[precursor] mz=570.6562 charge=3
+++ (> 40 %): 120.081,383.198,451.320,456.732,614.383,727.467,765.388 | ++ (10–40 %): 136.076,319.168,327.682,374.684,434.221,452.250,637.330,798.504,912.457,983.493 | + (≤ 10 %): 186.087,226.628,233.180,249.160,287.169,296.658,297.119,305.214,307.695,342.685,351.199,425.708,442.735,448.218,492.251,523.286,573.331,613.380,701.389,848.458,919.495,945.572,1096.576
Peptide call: (+304.21)-M(+15.99)ANQFALYK(+304.21)
Certainty: high, 99%
Close rivals: none in contention
Mass error: +0.0 ppm
Bonds covered: 8 of 8
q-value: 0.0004
Species: Mus musculus
Residues whose order the peaks leave open: none
Fragment annotation: 451.320: y1 | 614.383: y2 | 307.695: y2++ | 727.467: y3 | 798.504: y4 | 945.572: y5 | 452.250: b1 | 523.286: b2 | 637.330: b3 | 765.388: b4 | 912.457: b5 | 983.493: b6 | 1096.576: b7 | 573.331: b3-CH4SO | 701.389: b4-CH4SO | 848.458: b5-CH4SO | 919.495: b6-CH4SO | 186.087: AN internal | 120.081: Imm-F | 136.076: Imm-Y | 305.214: intact tag

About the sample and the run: Sample species: Mus musculus. Sample details: extract: streptavidin-enriched biotinylated proteins; fraction: fraction 10. The digesting enzyme was trypsin. Peptide fragmentation: HCD.